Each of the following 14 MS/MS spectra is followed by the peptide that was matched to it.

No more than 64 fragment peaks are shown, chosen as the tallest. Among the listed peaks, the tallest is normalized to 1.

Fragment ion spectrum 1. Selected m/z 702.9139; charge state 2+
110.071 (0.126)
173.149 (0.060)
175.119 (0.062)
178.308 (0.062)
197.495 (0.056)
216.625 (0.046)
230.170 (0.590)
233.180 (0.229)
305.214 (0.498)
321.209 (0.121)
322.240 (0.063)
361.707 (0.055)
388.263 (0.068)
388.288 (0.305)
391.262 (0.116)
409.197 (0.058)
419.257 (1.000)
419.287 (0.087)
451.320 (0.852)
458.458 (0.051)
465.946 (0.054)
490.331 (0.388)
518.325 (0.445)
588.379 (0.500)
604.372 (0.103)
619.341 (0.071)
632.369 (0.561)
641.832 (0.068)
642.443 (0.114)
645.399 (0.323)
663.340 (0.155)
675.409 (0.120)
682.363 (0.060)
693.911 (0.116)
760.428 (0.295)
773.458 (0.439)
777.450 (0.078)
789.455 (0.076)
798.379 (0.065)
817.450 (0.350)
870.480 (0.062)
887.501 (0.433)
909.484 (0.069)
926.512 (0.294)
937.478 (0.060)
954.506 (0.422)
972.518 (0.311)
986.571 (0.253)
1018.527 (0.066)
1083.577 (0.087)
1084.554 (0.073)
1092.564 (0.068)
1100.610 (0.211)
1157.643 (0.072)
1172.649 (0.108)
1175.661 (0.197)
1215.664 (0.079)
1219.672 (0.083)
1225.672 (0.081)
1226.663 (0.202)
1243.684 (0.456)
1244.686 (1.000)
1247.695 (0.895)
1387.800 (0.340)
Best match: [TMTpro]-NVNAGGHK[TMTpro] (prob. 99%)
Chemical formula: C48[13C]14H103N15[15N]4O17
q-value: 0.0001
Species: Mus musculus
Measured neutral mass: 1403.813 Da
Fragment annotation: 110.071 = immonium H, 305.214 = intact tag, 391.262 = a1, 419.257 = b1, 451.320 = y1, 490.331 = a2, 518.325 = b2, 588.379 = y2, 604.372 = a3, 632.369 = b3, 645.399 = y3, 693.911 = precursor-H2O²⁺, 760.428 = b5, 773.458 = y5, 789.455 = a6, 817.450 = b6, 870.480 = y6-NH3, 887.501 = y6, 926.512 = a7, 937.478 = b7-NH3, 954.506 = b7, 986.571 = y7

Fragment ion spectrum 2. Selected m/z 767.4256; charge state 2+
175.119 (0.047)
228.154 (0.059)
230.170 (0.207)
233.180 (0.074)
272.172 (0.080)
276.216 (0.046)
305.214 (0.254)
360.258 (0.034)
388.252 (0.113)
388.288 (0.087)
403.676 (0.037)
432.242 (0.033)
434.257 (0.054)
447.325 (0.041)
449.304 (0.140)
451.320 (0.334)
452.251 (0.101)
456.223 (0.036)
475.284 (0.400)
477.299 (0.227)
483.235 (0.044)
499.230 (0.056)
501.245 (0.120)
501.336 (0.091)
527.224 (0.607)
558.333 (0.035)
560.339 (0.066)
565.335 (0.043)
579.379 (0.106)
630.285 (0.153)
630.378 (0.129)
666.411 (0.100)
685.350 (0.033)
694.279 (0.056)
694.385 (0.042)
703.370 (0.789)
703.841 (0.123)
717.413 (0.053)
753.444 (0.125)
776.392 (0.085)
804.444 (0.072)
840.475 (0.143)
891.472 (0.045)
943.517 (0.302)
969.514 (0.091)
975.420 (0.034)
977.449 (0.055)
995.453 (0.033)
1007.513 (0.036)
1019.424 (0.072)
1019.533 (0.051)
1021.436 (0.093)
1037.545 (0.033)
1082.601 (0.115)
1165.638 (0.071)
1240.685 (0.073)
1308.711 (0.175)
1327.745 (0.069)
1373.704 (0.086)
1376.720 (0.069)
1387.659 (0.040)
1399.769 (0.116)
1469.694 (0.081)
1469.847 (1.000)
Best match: [TMTpro]-M[Oxidation]LESSSQK[TMTpro] (prob. 90%)
Chemical formula: C52[13C]14H114N12[15N]4O22S
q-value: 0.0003
Species: Mus musculus
Measured neutral mass: 1532.837 Da
Fragment annotation: 305.214 = intact tag, 451.320 = y1, 452.251 = b1, 501.336 = b2-CH4SO, 565.335 = b2, 579.379 = y2, 630.378 = b3-CH4SO, 666.411 = y3, 717.413 = b4-CH4SO, 753.444 = y4, 804.444 = b5-CH4SO, 840.475 = y5, 891.472 = b6-CH4SO, 969.514 = y6, 1019.533 = b7-CH4SO, 1082.601 = y7

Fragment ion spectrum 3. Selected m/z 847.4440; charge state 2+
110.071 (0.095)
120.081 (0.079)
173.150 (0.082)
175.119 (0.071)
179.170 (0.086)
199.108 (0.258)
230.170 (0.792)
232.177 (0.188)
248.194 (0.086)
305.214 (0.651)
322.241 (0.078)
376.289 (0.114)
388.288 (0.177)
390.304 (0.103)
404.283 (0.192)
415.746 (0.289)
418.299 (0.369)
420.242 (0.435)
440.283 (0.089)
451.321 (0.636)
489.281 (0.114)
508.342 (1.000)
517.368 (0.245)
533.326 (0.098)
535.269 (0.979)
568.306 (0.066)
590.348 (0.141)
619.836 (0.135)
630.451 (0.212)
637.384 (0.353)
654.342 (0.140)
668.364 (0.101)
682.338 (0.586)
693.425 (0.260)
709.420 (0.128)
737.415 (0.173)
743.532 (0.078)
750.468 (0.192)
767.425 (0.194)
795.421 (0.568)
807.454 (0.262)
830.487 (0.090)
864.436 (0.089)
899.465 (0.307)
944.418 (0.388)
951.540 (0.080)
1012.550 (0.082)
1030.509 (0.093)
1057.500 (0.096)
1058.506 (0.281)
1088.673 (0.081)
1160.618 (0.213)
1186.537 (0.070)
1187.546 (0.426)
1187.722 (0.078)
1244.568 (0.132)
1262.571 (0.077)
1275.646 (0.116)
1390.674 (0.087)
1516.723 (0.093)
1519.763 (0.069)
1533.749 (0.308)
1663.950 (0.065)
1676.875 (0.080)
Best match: [+304.2071]-DDFLC[+45.9877]LEGK[+304.2071] (prob. 90%)
Species: Mus musculus
Measured neutral mass: 1692.873 Da
Fragment annotation: 120.081 = immonium F, 305.214 = intact tag, 420.242 = b1, 451.321 = y1, 508.342 = y2, 535.269 = b2, 637.384 = y3, 654.342 = a3, 682.338 = b3, 750.468 = y4, 767.425 = a4, 795.421 = b4, 899.465 = y5, 944.418 = b5, 1012.550 = y6, 1057.500 = b6, 1186.537 = b7

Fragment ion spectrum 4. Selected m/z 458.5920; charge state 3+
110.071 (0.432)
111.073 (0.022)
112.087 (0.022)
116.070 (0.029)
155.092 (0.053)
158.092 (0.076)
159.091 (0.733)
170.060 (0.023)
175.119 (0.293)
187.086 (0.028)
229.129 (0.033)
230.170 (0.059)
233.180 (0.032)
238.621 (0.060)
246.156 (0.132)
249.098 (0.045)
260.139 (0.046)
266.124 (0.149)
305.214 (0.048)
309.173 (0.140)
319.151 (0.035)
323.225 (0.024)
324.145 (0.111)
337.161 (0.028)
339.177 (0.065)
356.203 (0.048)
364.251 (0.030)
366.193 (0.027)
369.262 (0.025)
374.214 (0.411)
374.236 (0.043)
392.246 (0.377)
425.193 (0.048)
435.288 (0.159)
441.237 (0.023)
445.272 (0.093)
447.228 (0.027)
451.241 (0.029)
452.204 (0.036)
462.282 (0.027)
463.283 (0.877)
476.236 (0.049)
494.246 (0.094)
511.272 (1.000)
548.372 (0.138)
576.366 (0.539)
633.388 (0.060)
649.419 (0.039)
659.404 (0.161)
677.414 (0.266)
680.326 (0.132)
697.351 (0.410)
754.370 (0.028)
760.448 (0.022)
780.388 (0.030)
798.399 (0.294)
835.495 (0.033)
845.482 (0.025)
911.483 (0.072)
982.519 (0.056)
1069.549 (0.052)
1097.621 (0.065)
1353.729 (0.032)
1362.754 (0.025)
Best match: [TMTpro]-SALTWHQAR (prob. 99%)
Chemical formula: C55[13C]7H97N17[15N]2O16
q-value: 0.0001
Species: Mus musculus
Measured neutral mass: 1372.754 Da
Fragment annotation: 110.071 = immonium H, 111.073 = immonium H isotope, 112.087 = immonium R-NH3, 158.092 = y1-NH3, 159.091 = immonium W, 175.119 = y1, 229.129 = y2-NH3, 246.156 = y2, 266.124 = int(HQ), 305.214 = intact tag, 324.145 = int(WH), 337.161 = int(HQA), 356.203 = y3-H2O, 364.251 = a1, 374.214 = y3, 392.246 = b1, 425.193 = int(TWH), 435.288 = a2, 445.272 = b2-H2O, 452.204 = int(WHQ), 463.283 = b2, 494.246 = y4-NH3, 511.272 = y4, 548.372 = a3, 576.366 = b3, 649.419 = a4, 659.404 = b4-H2O, 677.414 = b4, 680.326 = y5-NH3, 697.351 = y5, 780.388 = y6-H2O, 798.399 = y6, 845.482 = b5-H2O, 911.483 = y7, 982.519 = y8

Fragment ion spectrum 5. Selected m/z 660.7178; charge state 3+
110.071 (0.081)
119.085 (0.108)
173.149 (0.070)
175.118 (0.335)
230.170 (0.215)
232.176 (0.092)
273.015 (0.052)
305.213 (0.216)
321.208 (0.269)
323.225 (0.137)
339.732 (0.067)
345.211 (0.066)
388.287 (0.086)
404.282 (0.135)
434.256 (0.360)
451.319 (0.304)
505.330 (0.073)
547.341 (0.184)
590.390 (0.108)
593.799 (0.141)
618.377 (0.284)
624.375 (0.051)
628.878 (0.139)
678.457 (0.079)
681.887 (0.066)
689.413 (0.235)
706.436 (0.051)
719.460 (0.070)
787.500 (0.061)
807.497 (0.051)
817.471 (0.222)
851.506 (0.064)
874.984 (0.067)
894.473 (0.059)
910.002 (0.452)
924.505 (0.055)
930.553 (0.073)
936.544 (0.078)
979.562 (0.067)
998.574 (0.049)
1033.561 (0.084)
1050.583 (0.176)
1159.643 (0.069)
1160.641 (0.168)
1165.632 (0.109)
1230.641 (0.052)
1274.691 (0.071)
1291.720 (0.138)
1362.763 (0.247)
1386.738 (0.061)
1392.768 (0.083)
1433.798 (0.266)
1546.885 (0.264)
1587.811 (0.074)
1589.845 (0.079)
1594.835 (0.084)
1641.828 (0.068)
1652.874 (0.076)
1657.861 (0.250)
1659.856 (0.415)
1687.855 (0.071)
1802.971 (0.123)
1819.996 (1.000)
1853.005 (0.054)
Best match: [TMTpro]-ELAAQLNEEAK[TMTpro]R (prob. 99%)
Chemical formula: C73[13C]14H148N20[15N]4O27
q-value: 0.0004
Measured neutral mass: 1979.132 Da
Fragment annotation: 175.118 = y1, 305.213 = intact tag, 339.732 = y3²⁺, 434.256 = b1, 547.341 = b2, 618.377 = b3, 678.457 = y3, 681.887 = y9²⁺, 689.413 = b4, 807.497 = y4, 817.471 = b5, 930.553 = b6, 936.544 = y5, 1033.561 = y6-NH3, 1050.583 = y6, 1274.691 = y8-NH3, 1291.720 = y8, 1362.763 = y9, 1433.798 = y10, 1546.885 = y11

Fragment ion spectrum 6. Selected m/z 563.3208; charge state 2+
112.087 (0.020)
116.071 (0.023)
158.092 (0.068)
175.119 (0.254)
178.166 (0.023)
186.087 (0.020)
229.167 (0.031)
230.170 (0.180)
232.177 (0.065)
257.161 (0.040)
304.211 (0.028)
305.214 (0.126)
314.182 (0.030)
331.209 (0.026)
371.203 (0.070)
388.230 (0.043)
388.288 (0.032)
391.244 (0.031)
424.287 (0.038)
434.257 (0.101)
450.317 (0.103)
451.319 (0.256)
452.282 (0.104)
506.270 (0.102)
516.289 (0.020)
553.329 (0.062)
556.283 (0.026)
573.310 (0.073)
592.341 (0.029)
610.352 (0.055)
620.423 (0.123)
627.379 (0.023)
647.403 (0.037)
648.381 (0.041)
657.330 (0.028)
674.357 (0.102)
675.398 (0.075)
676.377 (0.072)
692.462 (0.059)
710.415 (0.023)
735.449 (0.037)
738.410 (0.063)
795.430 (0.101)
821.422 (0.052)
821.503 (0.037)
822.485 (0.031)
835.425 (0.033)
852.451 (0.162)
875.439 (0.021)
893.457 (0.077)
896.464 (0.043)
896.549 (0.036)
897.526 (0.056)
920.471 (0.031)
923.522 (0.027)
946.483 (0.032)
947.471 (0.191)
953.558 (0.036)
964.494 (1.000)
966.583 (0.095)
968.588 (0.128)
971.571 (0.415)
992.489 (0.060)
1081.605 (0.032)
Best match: [TMTpro]-FTGQGGVR (prob. 99%)
Chemical formula: C43[13C]7H81N13[15N]2O14
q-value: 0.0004
Species: Mus musculus
Measured neutral mass: 1124.627 Da
Fragment annotation: 112.087 = immonium R-NH3, 158.092 = y1-NH3, 175.119 = y1, 257.161 = y2-NH3, 305.214 = intact tag, 314.182 = y3-NH3, 331.209 = y3, 371.203 = y4-NH3, 388.230 = y4, 424.287 = a1, 452.282 = b1, 516.289 = y5, 553.329 = b2, 556.283 = y6-NH3, 573.310 = y6, 592.341 = b3-H2O, 610.352 = b3, 657.330 = y7-NH3, 674.357 = y7, 710.415 = a4, 738.410 = b4, 795.430 = b5, 835.425 = b6-NH3, 852.451 = b6

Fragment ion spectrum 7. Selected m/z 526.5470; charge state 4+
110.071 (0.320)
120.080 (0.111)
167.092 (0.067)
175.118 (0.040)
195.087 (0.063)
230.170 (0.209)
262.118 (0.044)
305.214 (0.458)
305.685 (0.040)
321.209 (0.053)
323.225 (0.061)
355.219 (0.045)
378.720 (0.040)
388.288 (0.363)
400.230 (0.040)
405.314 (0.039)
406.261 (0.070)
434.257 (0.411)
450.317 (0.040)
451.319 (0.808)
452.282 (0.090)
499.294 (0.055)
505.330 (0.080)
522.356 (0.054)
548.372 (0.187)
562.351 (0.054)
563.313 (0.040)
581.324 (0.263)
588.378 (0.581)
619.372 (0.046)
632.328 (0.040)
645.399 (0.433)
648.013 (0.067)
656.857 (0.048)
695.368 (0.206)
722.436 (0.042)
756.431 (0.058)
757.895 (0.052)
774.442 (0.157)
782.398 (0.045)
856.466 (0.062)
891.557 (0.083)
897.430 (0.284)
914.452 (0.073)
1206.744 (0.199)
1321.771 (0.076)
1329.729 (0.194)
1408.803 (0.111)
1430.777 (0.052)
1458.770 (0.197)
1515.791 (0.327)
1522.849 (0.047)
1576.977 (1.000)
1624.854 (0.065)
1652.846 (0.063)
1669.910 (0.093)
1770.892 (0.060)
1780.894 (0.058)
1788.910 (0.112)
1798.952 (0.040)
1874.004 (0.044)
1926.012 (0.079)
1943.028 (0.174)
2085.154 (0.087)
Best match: [TMTpro]-EFNSDK[TMTpro]EGHK[TMTpro] (prob. 99%)
Chemical formula: C74[13C]21H150N18[15N]6O28
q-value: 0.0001
Species: Mus musculus
Measured neutral mass: 2102.159 Da
Fragment annotation: 110.071 = immonium H, 120.080 = immonium F, 167.092 = int(GH-CO), 195.087 = int(GH), 262.118 = int(FN), 305.214 = intact tag, 378.720 = y4-H2O²⁺, 406.261 = a1, 434.257 = b1, 451.319 = y1, 562.351 = int(K[TMTpro]E), 563.313 = b2-H2O, 581.324 = b2, 588.378 = y2, 619.372 = int(K[TMTpro]EG), 645.399 = y3, 656.857 = b6-NH3²⁺, 695.368 = b3, 756.431 = y4-H2O, 774.442 = y4, 782.398 = b4, 897.430 = b5, 1206.744 = y5, 1321.771 = y6, 1329.729 = b6, 1408.803 = y7, 1430.777 = a7, 1458.770 = b7, 1515.791 = b8, 1522.849 = y8, 1624.854 = a9, 1652.846 = b9, 1669.910 = y9

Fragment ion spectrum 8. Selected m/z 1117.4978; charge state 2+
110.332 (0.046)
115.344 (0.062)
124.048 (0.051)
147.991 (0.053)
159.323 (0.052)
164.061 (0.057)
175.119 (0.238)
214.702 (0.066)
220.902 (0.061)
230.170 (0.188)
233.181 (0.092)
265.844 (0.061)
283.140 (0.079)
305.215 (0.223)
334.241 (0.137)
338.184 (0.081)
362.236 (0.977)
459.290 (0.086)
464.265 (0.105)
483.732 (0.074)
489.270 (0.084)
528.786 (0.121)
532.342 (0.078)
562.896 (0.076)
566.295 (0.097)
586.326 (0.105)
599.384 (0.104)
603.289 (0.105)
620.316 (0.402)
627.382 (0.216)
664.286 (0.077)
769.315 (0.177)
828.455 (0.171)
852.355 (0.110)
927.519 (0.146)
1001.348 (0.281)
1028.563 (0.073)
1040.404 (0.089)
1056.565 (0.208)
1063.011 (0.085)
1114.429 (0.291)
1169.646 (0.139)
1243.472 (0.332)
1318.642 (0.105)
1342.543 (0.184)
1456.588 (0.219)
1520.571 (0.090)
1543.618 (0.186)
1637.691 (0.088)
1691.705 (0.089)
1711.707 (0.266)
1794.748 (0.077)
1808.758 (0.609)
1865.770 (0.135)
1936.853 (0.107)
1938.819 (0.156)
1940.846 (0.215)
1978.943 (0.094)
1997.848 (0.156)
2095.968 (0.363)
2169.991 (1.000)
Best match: [+304.2071]-GPPASNVELC[+45.9877]M[+15.9949]C[+45.9877]PANYR (prob. 90%)
Measured neutral mass: 2232.981 Da
Fragment annotation: 175.119 = y1, 283.140 = int(PAN), 305.215 = intact tag, 334.241 = a1, 338.184 = y2, 362.236 = b1, 459.290 = b2, 566.295 = int(PPASNV), 599.384 = a4, 603.289 = y5-NH3, 620.316 = y5, 627.382 = b4, 769.315 = y6, 828.455 = b6, 852.355 = y7-CH4SO, 927.519 = b7, 1001.348 = y8-CH4SO, 1028.563 = a8, 1056.565 = b8, 1114.429 = y9-CH4SO, 1169.646 = b9, 1243.472 = y10-CH4SO, 1318.642 = b10, 1342.543 = y11-CH4SO, 1456.588 = y12-CH4SO, 1520.571 = y12, 1543.618 = y13-CH4SO, 1711.707 = b13, 1808.758 = y16-CH4SO

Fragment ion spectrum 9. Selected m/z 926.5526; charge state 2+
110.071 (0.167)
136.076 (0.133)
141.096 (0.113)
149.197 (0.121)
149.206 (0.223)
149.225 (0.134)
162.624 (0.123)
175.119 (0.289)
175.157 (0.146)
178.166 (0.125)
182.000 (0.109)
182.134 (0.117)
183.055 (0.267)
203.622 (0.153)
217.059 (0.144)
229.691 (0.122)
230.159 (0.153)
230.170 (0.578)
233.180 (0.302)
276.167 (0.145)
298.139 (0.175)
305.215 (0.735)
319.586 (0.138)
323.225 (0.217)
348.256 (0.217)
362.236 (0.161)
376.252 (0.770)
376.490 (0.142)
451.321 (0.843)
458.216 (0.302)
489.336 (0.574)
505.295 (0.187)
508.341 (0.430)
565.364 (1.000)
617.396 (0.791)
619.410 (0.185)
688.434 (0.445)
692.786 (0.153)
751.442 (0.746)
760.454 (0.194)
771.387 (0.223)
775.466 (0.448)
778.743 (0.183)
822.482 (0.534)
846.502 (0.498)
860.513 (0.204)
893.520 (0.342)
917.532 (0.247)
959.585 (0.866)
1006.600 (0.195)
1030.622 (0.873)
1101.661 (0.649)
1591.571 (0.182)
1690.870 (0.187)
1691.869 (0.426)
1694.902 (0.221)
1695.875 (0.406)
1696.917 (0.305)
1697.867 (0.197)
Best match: [TMTpro]-ALQASALAAWGGK[TMTpro] (prob. 99%)
Chemical formula: C72[13C]14H140N18[15N]4O22
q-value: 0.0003
Species: Mus musculus
Measured neutral mass: 1851.091 Da
Fragment annotation: 305.215 = intact tag, 348.256 = a1, 376.252 = b1, 451.321 = y1, 489.336 = b2, 508.341 = y2, 565.364 = y3, 617.396 = b3, 688.434 = b4, 751.442 = y4, 775.466 = b5, 822.482 = y5, 846.502 = b6, 893.520 = y6, 959.585 = b7, 1006.600 = y7, 1030.622 = b8, 1101.661 = b9

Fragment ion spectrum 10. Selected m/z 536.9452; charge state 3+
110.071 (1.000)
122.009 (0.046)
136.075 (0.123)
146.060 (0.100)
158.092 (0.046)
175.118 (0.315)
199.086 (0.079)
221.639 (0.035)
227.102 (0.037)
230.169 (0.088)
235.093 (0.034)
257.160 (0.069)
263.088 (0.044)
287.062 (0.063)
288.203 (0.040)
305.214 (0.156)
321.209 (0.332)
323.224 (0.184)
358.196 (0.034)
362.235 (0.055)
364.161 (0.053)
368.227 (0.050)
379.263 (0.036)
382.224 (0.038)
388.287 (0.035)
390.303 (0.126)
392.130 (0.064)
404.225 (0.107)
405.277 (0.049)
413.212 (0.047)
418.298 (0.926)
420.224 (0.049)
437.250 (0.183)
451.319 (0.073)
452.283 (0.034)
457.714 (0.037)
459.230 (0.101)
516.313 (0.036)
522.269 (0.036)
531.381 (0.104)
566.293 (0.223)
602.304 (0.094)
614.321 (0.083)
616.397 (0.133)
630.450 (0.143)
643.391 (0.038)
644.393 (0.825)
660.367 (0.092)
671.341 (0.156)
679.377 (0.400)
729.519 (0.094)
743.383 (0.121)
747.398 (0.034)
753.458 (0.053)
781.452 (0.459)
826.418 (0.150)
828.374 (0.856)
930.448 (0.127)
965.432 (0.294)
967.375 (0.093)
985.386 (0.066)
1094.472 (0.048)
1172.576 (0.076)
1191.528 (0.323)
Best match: [+304.2071]-LPEHC[+45.9877]IEYVR (prob. 90%)
Species: Mus musculus
Measured neutral mass: 1607.814 Da
Fragment annotation: 110.071 = immonium H, 136.075 = immonium Y, 158.092 = y1-NH3, 175.118 = y1, 227.102 = int(PE), 235.093 = int(C[+45.9877]I-CO), 257.160 = y2-NH3, 263.088 = int(C[+45.9877]I), 287.062 = int(HC[+45.9877]), 305.214 = intact tag, 364.161 = int(PEH), 382.224 = b4-H2O²⁺, 390.303 = a1, 392.130 = int(C[+45.9877]IE), 418.298 = b1, 420.224 = y3-NH3, 437.250 = y3, 522.269 = b6²⁺, 566.293 = y4, 616.397 = a3, 644.393 = b3, 679.377 = y5, 753.458 = a4, 781.452 = b4, 828.374 = y6, 930.448 = b5, 965.432 = y7, 1094.472 = y8, 1172.576 = b7, 1191.528 = y9

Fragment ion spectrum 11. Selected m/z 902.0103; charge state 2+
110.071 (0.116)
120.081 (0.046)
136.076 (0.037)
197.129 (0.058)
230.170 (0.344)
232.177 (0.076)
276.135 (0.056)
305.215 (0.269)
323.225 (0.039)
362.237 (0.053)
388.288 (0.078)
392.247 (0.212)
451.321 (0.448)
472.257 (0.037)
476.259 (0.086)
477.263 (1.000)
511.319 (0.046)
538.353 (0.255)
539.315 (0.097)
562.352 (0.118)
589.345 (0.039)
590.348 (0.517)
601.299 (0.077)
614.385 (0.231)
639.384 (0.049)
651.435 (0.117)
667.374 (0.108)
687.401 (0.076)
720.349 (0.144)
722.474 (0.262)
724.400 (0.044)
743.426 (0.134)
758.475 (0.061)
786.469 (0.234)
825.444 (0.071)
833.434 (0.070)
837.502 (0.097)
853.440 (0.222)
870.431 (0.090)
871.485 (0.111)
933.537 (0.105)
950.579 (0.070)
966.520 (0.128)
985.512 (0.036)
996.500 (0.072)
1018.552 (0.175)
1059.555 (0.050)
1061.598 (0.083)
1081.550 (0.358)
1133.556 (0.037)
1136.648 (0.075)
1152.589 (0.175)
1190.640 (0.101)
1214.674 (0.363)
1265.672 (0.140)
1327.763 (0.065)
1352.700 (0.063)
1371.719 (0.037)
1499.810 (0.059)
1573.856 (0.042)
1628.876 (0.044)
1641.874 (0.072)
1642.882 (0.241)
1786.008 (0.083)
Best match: [TMTpro]-SFQGEIDALSK[TMTpro] (prob. 99%)
Chemical formula: C68[13C]14H133N15[15N]4O25
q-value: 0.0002
Species: Mus musculus
Measured neutral mass: 1802.006 Da
Fragment annotation: 120.081 = immonium F, 305.215 = intact tag, 392.247 = b1, 451.321 = y1, 511.319 = a2, 538.353 = y2, 539.315 = b2, 639.384 = a3, 651.435 = y3, 667.374 = b3, 722.474 = y4, 724.400 = b4, 825.444 = a5, 837.502 = y5, 853.440 = b5, 950.579 = y6, 966.520 = b6, 1081.550 = b7, 1136.648 = y8, 1152.589 = b8, 1265.672 = b9, 1352.700 = b10

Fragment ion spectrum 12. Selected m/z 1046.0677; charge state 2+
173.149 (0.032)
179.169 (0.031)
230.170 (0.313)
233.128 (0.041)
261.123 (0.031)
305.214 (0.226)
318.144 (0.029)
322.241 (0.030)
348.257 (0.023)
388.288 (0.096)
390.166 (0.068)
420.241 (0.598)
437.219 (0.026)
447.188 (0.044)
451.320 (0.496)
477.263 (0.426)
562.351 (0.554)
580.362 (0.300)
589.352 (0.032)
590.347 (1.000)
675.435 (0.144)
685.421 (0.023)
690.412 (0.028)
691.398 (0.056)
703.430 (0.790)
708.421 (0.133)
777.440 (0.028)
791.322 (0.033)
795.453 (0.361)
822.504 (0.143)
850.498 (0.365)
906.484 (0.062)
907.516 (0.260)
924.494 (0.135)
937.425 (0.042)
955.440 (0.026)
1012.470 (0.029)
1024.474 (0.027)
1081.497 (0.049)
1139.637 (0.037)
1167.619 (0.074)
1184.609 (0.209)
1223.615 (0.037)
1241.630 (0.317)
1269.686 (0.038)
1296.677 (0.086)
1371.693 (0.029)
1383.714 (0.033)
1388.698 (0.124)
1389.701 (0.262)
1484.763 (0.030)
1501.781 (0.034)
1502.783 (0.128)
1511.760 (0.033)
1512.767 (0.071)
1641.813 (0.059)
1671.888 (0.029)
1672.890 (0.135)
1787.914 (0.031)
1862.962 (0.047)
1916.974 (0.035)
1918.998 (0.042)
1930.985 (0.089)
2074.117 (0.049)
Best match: [TMTpro]-DGLLFGPYESQEK[TMTpro] (prob. 99%)
Chemical formula: C83[13C]14H149N17[15N]4O29
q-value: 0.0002
Species: Mus musculus
Measured neutral mass: 2090.121 Da
Fragment annotation: 233.128 = int(PY-CO), 261.123 = int(PY), 305.214 = intact tag, 318.144 = int(GPY), 390.166 = int(PYE), 420.241 = b1, 447.188 = int(GPYE), 451.320 = y1, 477.263 = b2, 562.351 = a3, 580.362 = y2, 590.347 = b3, 675.435 = a4, 685.421 = b4-H2O, 690.412 = y3-H2O, 691.398 = y3-NH3, 703.430 = b4, 708.421 = y3, 777.440 = y4-H2O, 795.453 = y4, 822.504 = a5, 850.498 = b5, 906.484 = y5-H2O, 907.516 = b6, 924.494 = y5, 1184.609 = y7, 1223.615 = y8-H2O, 1241.630 = y8, 1296.677 = b9, 1383.714 = b10, 1388.698 = y9, 1484.763 = y10-NH3, 1501.781 = y10, 1511.760 = b11, 1671.888 = y12

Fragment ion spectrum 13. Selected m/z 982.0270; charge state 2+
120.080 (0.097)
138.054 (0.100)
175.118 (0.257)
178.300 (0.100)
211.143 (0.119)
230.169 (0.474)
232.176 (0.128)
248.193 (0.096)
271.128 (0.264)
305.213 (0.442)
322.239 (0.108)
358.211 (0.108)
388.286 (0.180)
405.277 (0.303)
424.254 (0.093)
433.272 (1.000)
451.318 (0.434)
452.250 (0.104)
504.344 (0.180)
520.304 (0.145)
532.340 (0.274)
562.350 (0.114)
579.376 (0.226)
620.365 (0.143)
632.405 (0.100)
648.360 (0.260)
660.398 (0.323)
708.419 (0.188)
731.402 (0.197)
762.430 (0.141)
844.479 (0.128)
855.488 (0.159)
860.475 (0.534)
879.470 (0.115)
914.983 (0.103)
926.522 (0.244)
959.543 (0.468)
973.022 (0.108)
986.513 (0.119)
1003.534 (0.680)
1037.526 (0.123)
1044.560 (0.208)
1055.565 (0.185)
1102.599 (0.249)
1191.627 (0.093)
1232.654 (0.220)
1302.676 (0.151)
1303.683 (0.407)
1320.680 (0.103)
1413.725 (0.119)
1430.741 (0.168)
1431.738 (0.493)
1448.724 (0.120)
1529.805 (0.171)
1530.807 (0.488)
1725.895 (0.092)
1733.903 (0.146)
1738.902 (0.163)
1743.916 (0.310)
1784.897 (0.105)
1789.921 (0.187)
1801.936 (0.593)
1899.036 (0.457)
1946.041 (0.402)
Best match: [TMTpro]-TNQM[Oxidation]LEAFEQK[TMTpro] (prob. 99%)
Chemical formula: C73[13C]14H141N17[15N]4O27S
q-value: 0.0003
Species: Mus musculus
Measured neutral mass: 1962.039 Da
Fragment annotation: 120.080 = immonium F, 305.213 = intact tag, 451.318 = y1, 520.304 = b2, 562.350 = y2-NH3, 579.376 = y2, 620.365 = a3, 648.360 = b3, 708.419 = y3, 731.402 = b4-CH4SO, 844.479 = b5-CH4SO, 855.488 = y4, 926.522 = y5, 973.022 = precursor-H2O²⁺, 1037.526 = b6, 1044.560 = b7-CH4SO, 1055.565 = y6, 1191.627 = b8-CH4SO, 1448.724 = b10-CH4SO

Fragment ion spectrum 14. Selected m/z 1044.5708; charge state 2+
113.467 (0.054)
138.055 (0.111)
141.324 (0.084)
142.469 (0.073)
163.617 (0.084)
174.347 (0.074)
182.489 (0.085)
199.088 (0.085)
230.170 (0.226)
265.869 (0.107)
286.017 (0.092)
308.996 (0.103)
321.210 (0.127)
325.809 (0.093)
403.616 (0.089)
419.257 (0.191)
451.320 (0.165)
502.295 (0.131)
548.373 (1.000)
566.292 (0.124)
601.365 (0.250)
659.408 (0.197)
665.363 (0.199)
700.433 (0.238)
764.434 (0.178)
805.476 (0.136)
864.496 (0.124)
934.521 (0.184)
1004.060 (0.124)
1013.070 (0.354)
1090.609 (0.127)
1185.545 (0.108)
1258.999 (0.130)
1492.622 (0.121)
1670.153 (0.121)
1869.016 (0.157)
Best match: [TMTpro]-NM[Oxidation]VVYAGVEEQPK[TMTpro] (prob. 99%)
Chemical formula: C80[13C]14H152N18[15N]4O28S
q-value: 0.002
Species: Mus musculus
Measured neutral mass: 2087.127 Da
Fragment annotation: 419.257 = b1, 451.320 = y1, 502.295 = b2-CH4SO, 548.373 = y2, 566.292 = b2, 601.365 = b3-CH4SO, 659.408 = y3-NH3, 665.363 = b3, 700.433 = b4-CH4SO, 764.434 = b4, 805.476 = y4, 934.521 = y5, 1090.609 = y7

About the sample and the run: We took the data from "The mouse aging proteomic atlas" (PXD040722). The sample material stems from Mus musculus. Digestion enzyme: trypsin. Run on Orbitrap Fusion Lumos.